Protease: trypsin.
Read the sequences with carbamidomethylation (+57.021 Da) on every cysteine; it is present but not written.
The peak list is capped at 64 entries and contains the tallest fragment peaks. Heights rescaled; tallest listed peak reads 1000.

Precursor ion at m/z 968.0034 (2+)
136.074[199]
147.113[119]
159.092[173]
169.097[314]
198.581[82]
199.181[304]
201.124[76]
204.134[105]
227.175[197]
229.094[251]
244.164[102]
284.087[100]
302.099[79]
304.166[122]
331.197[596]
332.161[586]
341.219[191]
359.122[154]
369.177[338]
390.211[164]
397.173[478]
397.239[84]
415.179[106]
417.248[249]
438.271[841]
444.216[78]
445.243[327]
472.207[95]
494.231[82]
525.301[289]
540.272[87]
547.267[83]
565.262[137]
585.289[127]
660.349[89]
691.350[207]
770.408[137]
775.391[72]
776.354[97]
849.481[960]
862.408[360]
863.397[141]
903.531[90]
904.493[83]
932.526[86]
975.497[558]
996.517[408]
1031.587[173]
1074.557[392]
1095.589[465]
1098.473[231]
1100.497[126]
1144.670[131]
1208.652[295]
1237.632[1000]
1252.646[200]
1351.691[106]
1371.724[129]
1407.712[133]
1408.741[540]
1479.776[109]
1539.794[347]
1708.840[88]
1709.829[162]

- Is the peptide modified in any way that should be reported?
  No, nothing to report.

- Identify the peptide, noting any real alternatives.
  LLDDAGIYVISDLSEPSK (prob. 99%)

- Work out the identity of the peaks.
  y1 +K (147.113); y3 +PS (331.197); y5 +SE (547.267); y6 +L (660.349); y7 +D (775.391); y8 +S (862.408); y9 +I (975.497); y10 +V (1074.557); y11 +Y (1237.632); y13 +GI (1407.712); y16 +DDA (1708.840); b2 +LL (227.175); b6 (585.289); a2 (199.181); int. DDA (302.099); int. DDAG (359.122); int. LDDA (415.179); imm Y (136.074); y16 iso1 (1709.829)

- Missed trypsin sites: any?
  None.

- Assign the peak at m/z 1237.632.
  That peak, m/z 1237.632, is y11: the last 11 residues (YVISDLSEPSK), charge 1+.

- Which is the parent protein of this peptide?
  1,3-beta-glucanosyltransferase (SMACR_05105, A0A8S8ZMX4), residues 105 to 122.